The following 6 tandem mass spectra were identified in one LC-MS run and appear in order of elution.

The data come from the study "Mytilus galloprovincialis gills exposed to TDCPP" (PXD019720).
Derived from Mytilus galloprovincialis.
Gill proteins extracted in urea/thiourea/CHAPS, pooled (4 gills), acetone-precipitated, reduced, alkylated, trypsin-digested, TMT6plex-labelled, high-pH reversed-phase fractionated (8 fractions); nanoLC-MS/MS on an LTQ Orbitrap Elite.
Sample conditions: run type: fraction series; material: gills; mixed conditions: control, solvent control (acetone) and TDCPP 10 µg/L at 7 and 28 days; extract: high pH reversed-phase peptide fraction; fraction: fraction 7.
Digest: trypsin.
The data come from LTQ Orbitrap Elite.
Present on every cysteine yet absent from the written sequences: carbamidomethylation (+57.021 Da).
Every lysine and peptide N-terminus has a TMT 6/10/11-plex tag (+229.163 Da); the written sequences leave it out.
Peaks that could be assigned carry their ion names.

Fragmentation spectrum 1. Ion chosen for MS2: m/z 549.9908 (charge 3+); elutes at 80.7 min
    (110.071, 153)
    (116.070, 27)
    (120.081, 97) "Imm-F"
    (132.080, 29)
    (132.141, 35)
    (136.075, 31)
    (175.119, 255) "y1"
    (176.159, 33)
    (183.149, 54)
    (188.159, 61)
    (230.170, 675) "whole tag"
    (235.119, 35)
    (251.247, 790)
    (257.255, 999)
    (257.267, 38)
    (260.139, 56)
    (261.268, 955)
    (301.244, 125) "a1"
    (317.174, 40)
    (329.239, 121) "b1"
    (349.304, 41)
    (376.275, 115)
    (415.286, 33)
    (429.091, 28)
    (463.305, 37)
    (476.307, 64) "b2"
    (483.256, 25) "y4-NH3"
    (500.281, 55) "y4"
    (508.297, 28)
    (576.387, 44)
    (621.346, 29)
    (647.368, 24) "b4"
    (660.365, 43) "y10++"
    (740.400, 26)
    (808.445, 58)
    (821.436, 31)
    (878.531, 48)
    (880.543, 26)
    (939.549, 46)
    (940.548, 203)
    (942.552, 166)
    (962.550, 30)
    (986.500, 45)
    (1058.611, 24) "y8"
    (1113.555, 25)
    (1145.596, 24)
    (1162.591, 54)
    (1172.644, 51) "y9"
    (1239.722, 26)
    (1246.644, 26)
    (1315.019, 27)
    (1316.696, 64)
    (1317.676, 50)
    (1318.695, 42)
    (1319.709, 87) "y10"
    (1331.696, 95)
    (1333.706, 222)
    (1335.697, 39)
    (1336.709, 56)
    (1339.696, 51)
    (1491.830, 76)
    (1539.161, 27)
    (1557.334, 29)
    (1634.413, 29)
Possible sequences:
1. VFNGSGKPIDR: 90%
Formula: C68[13C]8H124N18[15N]2O20; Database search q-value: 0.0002; Protein: Vacuolar proton pump subunit B (MGAL_10B038217, A0A8B6E240)

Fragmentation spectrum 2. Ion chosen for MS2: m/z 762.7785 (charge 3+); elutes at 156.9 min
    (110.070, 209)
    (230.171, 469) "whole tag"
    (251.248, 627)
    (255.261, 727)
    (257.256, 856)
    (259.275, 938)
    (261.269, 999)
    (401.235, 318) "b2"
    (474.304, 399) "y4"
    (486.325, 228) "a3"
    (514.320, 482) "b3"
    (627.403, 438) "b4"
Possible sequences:
1. GNIIISTPEKWDVLSR: 90%
Formula: C98[13C]8H174N24[15N]2O29; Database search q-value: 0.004; Protein: U5 small nuclear ribonucleoprotein 200 kDa helicase (MGAL_10B073814, A0A8B6CVL6)

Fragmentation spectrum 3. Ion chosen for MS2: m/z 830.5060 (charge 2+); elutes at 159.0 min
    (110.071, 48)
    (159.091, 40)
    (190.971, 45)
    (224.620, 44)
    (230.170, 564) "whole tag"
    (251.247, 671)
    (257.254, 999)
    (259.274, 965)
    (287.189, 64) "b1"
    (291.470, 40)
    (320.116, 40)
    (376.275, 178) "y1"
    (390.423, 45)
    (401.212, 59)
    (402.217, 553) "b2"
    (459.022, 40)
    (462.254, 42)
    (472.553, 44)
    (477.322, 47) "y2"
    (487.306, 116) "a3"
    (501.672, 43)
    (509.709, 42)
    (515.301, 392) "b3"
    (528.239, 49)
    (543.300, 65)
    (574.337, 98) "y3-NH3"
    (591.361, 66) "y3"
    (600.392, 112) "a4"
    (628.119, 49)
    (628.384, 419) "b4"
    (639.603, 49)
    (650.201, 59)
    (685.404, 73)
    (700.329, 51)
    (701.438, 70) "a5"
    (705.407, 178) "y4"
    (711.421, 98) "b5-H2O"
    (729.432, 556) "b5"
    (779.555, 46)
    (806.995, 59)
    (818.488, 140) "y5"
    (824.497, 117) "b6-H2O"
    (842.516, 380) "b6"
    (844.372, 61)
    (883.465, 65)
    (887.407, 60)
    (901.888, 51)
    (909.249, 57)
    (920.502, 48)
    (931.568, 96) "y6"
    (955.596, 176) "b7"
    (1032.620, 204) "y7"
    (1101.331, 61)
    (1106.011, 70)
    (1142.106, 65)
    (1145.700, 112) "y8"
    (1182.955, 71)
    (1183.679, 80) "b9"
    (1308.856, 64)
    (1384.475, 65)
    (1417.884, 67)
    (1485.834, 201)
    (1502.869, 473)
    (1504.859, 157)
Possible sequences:
1. GDLITIINNTK: 99%
Formula: C68[13C]8H132N16[15N]2O22; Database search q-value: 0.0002; Protein: Tyrosine-protein kinase (MGAL_10B051733, A0A8B6C3T8)

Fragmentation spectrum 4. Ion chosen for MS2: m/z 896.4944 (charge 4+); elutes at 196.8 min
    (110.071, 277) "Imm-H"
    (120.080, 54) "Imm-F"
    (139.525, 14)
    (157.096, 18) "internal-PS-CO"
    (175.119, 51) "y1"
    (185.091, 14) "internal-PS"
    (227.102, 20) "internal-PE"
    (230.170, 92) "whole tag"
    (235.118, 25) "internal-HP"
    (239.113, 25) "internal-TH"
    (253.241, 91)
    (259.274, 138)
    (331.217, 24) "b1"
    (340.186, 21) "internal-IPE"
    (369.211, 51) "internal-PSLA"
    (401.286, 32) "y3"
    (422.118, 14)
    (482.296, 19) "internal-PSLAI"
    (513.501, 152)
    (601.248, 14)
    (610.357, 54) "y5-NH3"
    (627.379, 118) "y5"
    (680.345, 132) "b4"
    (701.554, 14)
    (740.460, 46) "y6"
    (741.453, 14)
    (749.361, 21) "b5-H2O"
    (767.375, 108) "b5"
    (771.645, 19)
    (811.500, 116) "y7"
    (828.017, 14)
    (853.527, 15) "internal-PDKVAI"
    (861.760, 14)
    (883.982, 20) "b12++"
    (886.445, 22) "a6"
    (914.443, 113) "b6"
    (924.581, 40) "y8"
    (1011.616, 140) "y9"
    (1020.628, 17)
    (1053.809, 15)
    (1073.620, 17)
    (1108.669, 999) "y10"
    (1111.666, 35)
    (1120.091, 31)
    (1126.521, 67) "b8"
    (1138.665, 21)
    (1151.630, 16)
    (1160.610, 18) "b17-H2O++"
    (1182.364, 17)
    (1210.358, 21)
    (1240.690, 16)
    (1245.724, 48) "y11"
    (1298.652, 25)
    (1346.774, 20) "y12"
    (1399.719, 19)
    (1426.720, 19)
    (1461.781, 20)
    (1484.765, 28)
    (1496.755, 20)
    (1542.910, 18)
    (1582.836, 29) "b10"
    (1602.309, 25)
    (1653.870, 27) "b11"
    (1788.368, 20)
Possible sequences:
1. TSFDSFPDKVAIQLNDTHPSLAIPELLR: 99%
Formula: C157[13C]8H262N38[15N]2O48; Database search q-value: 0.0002; Protein: Alpha-1,4 glucan phosphorylase (MGAL_10B047227, A0A8B6CW94)

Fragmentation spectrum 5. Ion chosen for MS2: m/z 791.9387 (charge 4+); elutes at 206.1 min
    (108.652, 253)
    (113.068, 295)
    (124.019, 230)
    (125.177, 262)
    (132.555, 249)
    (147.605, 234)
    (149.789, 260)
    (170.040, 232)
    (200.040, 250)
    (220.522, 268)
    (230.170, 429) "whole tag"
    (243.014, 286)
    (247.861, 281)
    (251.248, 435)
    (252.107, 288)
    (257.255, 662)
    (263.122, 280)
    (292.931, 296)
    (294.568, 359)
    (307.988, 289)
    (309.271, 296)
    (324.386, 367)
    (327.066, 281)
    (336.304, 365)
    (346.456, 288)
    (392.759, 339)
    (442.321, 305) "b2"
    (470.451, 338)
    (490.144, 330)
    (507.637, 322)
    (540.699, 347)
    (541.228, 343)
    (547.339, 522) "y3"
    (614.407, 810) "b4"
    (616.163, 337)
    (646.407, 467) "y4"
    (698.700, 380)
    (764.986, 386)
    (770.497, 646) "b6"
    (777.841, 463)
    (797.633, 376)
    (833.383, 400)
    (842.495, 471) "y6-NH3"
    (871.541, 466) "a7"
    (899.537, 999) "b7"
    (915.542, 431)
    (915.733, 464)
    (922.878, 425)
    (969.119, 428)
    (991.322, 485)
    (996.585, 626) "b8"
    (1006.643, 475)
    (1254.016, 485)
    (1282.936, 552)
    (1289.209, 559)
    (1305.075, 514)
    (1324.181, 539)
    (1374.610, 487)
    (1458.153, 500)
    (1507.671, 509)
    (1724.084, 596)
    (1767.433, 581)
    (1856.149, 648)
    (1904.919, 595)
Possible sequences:
1. VLATVGEPINPEAWLWYHNVVGNK: 90%
Formula: C143[13C]8H228N34[15N]2O38; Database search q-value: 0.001; Protein: acetate--CoA ligase (MGAL_10B092224A, A0A8B6DFH9)

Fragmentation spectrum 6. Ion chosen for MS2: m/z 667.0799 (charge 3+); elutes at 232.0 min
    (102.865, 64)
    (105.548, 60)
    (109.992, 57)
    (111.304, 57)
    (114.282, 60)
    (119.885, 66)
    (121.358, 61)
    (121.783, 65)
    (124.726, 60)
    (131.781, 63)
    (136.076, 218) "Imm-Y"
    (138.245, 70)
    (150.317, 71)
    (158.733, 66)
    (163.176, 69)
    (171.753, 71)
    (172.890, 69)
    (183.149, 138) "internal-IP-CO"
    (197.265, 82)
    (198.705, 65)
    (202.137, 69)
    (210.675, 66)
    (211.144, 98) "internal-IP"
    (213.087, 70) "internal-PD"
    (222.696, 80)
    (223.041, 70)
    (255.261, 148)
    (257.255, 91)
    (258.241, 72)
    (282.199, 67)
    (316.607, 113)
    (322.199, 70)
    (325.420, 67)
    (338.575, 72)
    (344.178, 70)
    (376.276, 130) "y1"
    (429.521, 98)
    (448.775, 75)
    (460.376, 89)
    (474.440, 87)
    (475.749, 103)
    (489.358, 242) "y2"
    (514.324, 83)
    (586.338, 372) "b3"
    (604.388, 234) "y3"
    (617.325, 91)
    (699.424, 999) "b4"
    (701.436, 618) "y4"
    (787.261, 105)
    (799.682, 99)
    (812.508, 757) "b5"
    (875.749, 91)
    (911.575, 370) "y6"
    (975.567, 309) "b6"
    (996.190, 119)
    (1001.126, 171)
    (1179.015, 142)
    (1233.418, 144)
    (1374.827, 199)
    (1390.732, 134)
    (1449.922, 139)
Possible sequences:
1. LDQLIYIPLPDLK: 99%
Formula: C90[13C]8H161N17[15N]2O24; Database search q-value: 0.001; Protein: Transitional endoplasmic reticulum ATPase (MGAL_10B073396, A0A8B6DJV9)